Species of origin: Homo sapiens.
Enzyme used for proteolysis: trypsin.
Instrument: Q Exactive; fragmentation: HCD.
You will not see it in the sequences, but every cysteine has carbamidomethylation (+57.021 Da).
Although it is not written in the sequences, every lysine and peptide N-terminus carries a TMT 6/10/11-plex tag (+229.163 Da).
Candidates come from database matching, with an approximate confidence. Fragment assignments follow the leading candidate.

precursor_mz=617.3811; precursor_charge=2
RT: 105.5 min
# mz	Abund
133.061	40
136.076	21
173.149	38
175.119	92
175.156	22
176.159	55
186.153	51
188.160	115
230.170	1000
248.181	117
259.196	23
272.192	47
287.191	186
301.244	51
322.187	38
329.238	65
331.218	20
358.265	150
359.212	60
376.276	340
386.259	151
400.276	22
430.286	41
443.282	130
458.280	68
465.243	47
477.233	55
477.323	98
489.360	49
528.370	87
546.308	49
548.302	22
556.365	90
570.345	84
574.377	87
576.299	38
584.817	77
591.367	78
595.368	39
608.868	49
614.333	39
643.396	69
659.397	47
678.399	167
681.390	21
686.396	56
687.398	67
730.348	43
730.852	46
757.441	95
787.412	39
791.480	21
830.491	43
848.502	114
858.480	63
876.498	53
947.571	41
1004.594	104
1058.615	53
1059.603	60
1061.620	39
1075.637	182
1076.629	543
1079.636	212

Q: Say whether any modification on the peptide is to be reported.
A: No, there is none to report.

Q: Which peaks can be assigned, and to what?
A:
y1	376.276
y2	477.323
y3	591.367
y4	678.399
y5	791.480
y6	848.502
y7	947.571
b1	287.191
b2	386.259
b3	443.282
b4	556.365
b5	643.396
b6	757.441
b7	858.480
y6-H2O	830.491
a1	259.196
a2	358.265
a4	528.370
p-NH3²⁺	608.868
tag ion	230.170

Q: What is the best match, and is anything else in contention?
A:
1) GVGLSNTK (0.99)

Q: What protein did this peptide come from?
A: D-glucuronyl C5-epimerase (GLCE, O94923), residues 361 to 368.

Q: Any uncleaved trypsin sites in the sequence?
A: It has none.